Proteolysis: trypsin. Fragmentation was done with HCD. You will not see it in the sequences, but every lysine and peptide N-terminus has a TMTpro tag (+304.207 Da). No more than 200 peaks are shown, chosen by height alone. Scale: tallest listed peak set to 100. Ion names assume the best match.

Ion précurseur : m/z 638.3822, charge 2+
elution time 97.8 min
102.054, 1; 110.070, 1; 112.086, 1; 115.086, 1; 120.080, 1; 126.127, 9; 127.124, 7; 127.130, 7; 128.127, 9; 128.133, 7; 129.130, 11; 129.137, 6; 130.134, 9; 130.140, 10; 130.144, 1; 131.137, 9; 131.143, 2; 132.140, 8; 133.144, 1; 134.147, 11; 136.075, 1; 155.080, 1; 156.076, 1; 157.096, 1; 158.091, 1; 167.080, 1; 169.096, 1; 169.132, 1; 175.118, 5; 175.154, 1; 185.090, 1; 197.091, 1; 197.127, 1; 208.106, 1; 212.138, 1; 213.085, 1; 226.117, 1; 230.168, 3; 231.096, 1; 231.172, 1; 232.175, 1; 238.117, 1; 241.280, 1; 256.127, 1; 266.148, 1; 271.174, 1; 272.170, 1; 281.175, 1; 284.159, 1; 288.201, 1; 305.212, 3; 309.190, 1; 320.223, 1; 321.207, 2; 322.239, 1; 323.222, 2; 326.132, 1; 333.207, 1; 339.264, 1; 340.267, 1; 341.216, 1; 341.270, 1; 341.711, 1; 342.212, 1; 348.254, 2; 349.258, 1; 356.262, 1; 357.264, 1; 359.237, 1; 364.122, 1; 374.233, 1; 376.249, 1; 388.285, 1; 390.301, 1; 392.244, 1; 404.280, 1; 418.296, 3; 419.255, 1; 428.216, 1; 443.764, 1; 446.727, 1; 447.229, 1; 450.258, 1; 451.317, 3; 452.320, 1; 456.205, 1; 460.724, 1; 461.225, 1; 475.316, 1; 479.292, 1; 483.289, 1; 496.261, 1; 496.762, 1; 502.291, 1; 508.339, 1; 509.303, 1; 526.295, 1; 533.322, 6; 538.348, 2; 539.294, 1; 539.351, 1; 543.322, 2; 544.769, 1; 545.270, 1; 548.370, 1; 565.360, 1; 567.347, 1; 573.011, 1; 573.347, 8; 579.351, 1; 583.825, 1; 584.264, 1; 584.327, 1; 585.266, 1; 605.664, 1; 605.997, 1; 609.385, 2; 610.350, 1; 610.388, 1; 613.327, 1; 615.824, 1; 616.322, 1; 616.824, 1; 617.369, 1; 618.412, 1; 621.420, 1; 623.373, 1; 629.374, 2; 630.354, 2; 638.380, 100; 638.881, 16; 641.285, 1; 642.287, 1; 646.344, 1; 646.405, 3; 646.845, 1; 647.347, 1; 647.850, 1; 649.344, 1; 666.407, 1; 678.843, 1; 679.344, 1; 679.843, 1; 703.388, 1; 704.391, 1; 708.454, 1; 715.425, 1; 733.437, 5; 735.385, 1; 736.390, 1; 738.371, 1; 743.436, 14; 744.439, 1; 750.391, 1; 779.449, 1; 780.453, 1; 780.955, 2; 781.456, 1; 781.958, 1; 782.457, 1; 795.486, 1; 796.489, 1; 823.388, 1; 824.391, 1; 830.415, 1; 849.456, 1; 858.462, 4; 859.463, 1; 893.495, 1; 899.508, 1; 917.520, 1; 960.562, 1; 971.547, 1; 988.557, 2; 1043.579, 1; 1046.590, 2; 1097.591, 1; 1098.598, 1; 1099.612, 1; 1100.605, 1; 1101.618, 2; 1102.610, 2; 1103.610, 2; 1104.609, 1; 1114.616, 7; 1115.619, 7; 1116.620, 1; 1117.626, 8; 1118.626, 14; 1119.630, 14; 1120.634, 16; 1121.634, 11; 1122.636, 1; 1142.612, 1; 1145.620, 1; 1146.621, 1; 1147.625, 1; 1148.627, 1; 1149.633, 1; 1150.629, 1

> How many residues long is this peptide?
The peptide is 9 residues long.

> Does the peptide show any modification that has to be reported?
No, none to report.

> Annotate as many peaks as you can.
mz,ion
175.118,y1 +R
288.201,y2 +L
359.237,y3 +A
543.322,y5 +PS
630.354,y6 +S
743.436,y7 +I
858.462,y8 +D
418.296,b1 +I
533.322,b2 +D
646.405,b3 +I
733.437,b4 +S
917.520,b6 +PS
988.557,b7 +A
158.091,y1-NH3
271.174,y2-NH3
526.295,y5-NH3
613.327,y6-NH3
715.425,b4-H2O
899.508,b6-H2O
390.301,a1
618.412,a3
960.562,a7
629.374,prec-H2O++
638.380,prec++
238.117,int(PSA-H2O)
256.127,int(PSA)
112.086,imm. R-NH3
305.212,whole tag
126.127,reporter ion
127.124,reporter ion
127.130,reporter ion
128.127,reporter ion
128.133,reporter ion
129.130,reporter ion
129.137,reporter ion
130.134,reporter ion
130.140,reporter ion
130.144,reporter ion
131.137,reporter ion
131.143,reporter ion
132.140,reporter ion
133.144,reporter ion
134.147,reporter ion
638.881,prec++ iso1
744.439,y7 iso1
859.463,y8 iso1

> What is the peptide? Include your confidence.
IDISPSALR, probability 99%

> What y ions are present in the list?
y1, y2, y3, y5, y6, y7 and y8.

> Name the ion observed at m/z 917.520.
m/z 917.520 corresponds to b6, i.e. the first 6 residues (IDISPS), charge 1+.